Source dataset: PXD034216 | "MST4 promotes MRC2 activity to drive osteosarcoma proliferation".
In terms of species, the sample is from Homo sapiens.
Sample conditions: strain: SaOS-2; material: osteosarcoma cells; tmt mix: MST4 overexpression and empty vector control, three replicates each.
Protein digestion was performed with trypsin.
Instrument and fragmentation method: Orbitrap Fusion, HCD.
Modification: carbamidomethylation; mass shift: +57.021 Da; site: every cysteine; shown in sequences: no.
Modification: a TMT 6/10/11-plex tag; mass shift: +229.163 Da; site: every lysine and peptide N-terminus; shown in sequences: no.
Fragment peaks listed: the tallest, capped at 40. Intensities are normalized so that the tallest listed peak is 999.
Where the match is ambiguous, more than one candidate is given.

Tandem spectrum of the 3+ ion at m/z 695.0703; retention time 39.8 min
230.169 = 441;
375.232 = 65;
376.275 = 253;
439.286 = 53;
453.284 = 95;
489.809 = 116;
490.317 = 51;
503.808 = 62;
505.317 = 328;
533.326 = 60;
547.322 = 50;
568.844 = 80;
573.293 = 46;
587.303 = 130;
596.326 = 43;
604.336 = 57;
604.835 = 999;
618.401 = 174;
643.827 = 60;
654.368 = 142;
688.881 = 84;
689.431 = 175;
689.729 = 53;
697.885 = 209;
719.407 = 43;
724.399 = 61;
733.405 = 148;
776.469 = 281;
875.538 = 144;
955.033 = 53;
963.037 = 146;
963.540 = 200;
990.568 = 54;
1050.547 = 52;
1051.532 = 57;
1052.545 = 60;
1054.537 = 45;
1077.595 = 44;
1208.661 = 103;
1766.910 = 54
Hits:
1. GKFNTSDVSAIEK (confidence 99%)
Monoisotopic mass: 2082.1930 Da
Error: -1.9 ppm
Protein: Hexokinase-1 (HK1, P19367)
Observed mass: 2082.189 Da
Order not shown by the fragments: G1-N4
Peaks accounted for: 604.835 = b7 2+ | 230.169 = tag ion | 505.317 = y2 | 776.469 = y5 | 376.275 = y1 | 697.885 = b9 2+ | 689.431 = y4 | 618.401 = y3 | 733.405 = b10 2+ | 875.538 = y6 | 654.368 = b8 2+ | 1208.661 = b7 | 453.284 = b4 2+ | 688.881 = b9-H2O 2+ | 503.808 = b5 2+ | 724.399 = b10-H2O 2+ | 990.568 = y7 | 547.322 = b6 2+ | 1077.595 = y8 | 596.326 = b7-NH3 2+